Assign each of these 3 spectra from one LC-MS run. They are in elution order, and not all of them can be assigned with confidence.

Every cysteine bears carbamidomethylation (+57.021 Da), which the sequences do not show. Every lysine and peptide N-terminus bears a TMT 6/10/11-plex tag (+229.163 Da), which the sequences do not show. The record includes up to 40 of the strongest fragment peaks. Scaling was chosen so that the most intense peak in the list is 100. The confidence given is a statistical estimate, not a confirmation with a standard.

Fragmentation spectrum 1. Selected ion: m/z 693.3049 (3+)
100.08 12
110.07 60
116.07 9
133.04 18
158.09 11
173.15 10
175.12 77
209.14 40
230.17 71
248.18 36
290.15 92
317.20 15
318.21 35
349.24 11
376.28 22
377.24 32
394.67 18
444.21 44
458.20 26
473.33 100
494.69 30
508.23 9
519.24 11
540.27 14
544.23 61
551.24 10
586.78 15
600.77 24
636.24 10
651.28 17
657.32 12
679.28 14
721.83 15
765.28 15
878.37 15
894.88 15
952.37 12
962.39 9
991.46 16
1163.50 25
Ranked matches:
1) ECCHRDLLECADDR | 0.75
Fragment annotation: 175.12 y1 | 290.15 y2 | 636.24 y5 | 765.28 y6 | 878.37 y7 | 991.46 y8 | 519.24 b2 | 679.28 b3 | 544.23 b6²⁺ | 600.77 b7²⁺ | 657.32 b8²⁺ | 721.83 b9²⁺ | 894.88 b12²⁺ | 158.09 y1-NH3 | 458.20 y4-H2O | 651.28 a3 | 110.07 immonium H | 133.04 immonium C(cam) | 230.17 whole tag

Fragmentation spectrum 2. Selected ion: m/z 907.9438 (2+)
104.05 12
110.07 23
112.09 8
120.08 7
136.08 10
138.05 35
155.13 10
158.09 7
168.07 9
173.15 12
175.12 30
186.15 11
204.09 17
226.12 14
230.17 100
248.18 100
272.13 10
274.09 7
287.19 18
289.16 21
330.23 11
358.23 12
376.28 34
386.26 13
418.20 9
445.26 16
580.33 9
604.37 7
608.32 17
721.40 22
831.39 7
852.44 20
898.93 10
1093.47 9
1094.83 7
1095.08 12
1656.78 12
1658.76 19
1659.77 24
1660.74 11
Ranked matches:
1) GASYLMMGQVEENR with an M+1 precursor | 0.99
Fragment annotation: 175.12 y1 | 289.16 y2 | 418.20 y3 | 831.39 y7 | 1093.47 y9 | 287.19 b1 | 358.23 b2 | 445.26 b3 | 608.32 b4 | 721.40 b5 | 852.44 b6 | 158.09 y1-NH3 | 272.13 y2-NH3 | 330.23 a2 | 580.33 a4 | 898.93 prec-NH3²⁺ | 104.05 immonium M | 112.09 immonium R-NH3 | 136.08 immonium Y | 230.17 whole tag

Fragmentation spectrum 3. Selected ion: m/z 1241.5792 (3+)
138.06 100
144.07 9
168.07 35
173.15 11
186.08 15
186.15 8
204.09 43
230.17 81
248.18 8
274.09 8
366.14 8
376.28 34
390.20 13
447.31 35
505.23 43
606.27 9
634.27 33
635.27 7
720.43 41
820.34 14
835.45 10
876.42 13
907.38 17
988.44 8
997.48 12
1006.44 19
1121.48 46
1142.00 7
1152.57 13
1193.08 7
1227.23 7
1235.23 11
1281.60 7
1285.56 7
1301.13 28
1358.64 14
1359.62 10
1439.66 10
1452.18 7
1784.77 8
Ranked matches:
1) CDEWSVN[Deamidated]SEGKIECESAESTEDCIAK with an M+1 precursor | 0.90
Fragment annotation: 376.28 y1 | 447.31 y2 | 720.43 y4 | 835.45 y5 | 1152.57 y8 | 1281.60 y9 | 1439.66 y11 | 1193.08 y17²⁺ | 1301.13 y19²⁺ | 1358.64 y20²⁺ | 390.20 b1 | 505.23 b2 | 634.27 b3 | 820.34 b4 | 907.38 b5 | 1006.44 b6 | 1121.48 b7 | 876.42 b11²⁺ | 997.48 b13²⁺ | 1142.00 b15²⁺ | 1285.56 b18²⁺ | 988.44 b6-H2O | 606.27 a3 | 1235.23 prec-H2O³⁺ | 230.17 whole tag

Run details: Sample species: Canis lupus familiaris. The sample: material: cerebrospinal fluid; multiplexed groups: intervertebral disc herniation and healthy control, with pooled internal standard. Digested with trypsin. Data were collected on Q Exactive Plus.